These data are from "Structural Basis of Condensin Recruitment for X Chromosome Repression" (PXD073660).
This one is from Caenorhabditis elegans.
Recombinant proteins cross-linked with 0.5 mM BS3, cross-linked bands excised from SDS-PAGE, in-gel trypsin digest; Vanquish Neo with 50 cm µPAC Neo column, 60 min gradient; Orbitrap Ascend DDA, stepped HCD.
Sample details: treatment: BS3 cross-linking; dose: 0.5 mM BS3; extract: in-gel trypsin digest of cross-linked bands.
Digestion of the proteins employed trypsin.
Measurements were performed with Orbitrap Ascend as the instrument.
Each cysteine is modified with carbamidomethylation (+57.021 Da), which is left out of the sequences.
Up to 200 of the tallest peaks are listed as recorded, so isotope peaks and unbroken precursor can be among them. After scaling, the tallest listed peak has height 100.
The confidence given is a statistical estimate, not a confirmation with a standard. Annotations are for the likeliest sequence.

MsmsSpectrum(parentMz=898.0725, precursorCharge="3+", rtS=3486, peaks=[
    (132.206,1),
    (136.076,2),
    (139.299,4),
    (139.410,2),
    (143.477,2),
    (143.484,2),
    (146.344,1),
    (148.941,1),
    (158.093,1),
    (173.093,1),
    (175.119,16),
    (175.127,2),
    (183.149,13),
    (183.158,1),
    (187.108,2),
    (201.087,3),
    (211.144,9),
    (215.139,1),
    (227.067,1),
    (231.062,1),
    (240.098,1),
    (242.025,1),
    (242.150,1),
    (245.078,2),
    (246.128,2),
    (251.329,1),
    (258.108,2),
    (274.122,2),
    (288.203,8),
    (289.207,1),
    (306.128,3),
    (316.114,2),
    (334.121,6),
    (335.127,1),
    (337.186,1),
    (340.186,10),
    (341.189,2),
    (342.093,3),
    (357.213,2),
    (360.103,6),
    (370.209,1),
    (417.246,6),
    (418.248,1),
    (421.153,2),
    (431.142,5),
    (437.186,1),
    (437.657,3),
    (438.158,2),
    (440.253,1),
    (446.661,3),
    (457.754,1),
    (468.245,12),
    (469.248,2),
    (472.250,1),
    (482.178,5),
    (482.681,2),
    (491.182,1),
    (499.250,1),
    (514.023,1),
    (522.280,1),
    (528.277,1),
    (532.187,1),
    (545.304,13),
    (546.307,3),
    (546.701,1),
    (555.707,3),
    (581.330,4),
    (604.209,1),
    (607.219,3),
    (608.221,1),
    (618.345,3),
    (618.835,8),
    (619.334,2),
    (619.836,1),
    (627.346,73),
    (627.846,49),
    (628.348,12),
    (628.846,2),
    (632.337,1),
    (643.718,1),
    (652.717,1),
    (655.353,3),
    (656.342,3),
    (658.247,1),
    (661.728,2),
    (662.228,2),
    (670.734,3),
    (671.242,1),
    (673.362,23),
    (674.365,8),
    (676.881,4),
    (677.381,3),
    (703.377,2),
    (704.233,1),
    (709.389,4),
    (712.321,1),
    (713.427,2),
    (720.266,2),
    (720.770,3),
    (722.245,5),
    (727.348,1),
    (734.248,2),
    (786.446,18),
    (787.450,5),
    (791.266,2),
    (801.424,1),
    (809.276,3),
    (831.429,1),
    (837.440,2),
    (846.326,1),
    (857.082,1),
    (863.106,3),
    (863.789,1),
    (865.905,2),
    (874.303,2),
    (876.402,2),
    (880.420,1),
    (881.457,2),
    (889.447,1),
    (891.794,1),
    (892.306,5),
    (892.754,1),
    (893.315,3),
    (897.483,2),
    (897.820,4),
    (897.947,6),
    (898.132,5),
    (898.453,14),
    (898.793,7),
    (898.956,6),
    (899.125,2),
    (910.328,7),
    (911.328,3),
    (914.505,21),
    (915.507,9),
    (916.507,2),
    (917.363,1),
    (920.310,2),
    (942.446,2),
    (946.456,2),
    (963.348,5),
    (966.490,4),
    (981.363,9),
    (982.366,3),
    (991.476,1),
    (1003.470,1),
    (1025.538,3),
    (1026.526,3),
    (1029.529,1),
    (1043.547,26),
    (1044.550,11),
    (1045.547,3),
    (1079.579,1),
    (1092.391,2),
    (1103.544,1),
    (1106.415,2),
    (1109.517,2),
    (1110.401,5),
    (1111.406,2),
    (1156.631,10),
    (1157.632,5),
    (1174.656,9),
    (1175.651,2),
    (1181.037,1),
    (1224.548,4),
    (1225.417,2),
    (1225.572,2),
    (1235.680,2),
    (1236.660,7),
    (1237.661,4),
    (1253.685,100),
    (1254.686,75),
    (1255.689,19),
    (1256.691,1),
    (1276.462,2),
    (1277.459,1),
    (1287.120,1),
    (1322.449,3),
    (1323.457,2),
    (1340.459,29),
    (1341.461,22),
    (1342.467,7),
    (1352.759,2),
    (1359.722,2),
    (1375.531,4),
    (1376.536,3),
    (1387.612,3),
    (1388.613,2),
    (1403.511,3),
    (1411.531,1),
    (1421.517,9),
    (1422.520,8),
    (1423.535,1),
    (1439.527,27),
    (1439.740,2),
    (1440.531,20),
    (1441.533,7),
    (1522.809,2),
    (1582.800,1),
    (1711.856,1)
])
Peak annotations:
158.093 y(1)-NH3
173.093 int TA
175.119 y(1)
183.149 int PL-CO
201.087 int AE
211.144 int PL
227.067 int ED-H2O
231.062 int DD
240.098 int EQ-H2O
242.150 int QI
245.078 int ED
258.108 int EQ
288.203 y(2)
289.207 y(2) iso1
306.128 a(2)
316.114 b(2)-H2O
334.121 b(2)
335.127 b(2) iso1
337.186 y(5)²⁺
340.186 int PLE
341.189 int PLE iso1
342.093 int EDD-H2O
360.103 int EDD
370.209 int QIQ
417.246 y(3)
418.248 y(3) iso1
421.153 b(3)
431.142 int AEDD
457.754 y(7)²⁺
468.245 int PLEQ
469.248 int PLEQ iso1
499.250 int EQIQ
522.280 y(8)²⁺
528.277 y(4)-NH3
545.304 y(4)
546.307 y(4) iso1
581.330 int PLEQI
607.219 b(5)
608.221 b(5) iso1
618.345 y(10)-H2O²⁺
618.835 y(10)-NH3²⁺
619.334 y(10)-NH3²⁺ iso1
619.836 y(10)-NH3²⁺ iso2
627.346 y(10)²⁺
627.846 y(10)²⁺ iso1
628.348 y(10)²⁺ iso2
628.846 y(10)²⁺ iso3
655.353 y(5)-H2O
656.342 y(5)-NH3
658.247 b(6)-CH4SO
673.362 y(5)
674.365 y(5) iso1
676.881 y(11)²⁺
677.381 y(11)²⁺ iso1
704.233 b(6)-H2O
709.389 int PLEQIQ
722.245 b(6)
786.446 y(6)
787.450 y(6) iso1
791.266 b(7)-H2O
809.276 b(7)
846.326 b(8)-CH4SO
892.306 b(8)-H2O
893.315 b(8)-H2O iso1
910.328 b(8)
911.328 b(8) iso1
914.505 y(7)
915.507 y(7) iso1
916.507 y(7) iso2
917.363 b(9)-CH4SO
963.348 b(9)-H2O
981.363 b(9)
982.366 b(9) iso1
1025.538 y(8)-H2O
1026.526 y(8)-NH3
1043.547 y(8)
1044.550 y(8) iso1
1045.547 y(8) iso2
1092.391 b(10)-H2O
1110.401 b(10)
1111.406 b(10) iso1
1156.631 y(9)
1157.632 y(9) iso1
1235.680 y(10)-H2O
1236.660 y(10)-NH3
1237.661 y(10)-NH3 iso1
1253.685 y(10)
1254.686 y(10) iso1
1255.689 y(10) iso2
1256.691 y(10) iso3
1276.462 b(12)-CH4SO
1277.459 b(12)-CH4SO iso1
1322.449 b(12)-H2O
1323.457 b(12)-H2O iso1
1340.459 b(12)
1341.461 b(12) iso1
1342.467 b(12) iso2
1352.759 y(11)
1375.531 b(13)-CH4SO
1376.536 b(13)-CH4SO iso1
1411.531 a(13)
1421.517 b(13)-H2O
1422.520 b(13)-H2O iso1
1423.535 b(13)-H2O iso2
1439.527 b(13)
1440.531 b(13) iso1
1441.533 b(13) iso2
1582.800 y(13)
1711.856 y(14)
Proposed peptide: M(ox)WSGEDSTAEDDVPLEQIQQEIR
Reliability: 99%
Mods: oxidation on M1
Error: -0.5 ppm
Backbone bonds with an ion: 19 of 22
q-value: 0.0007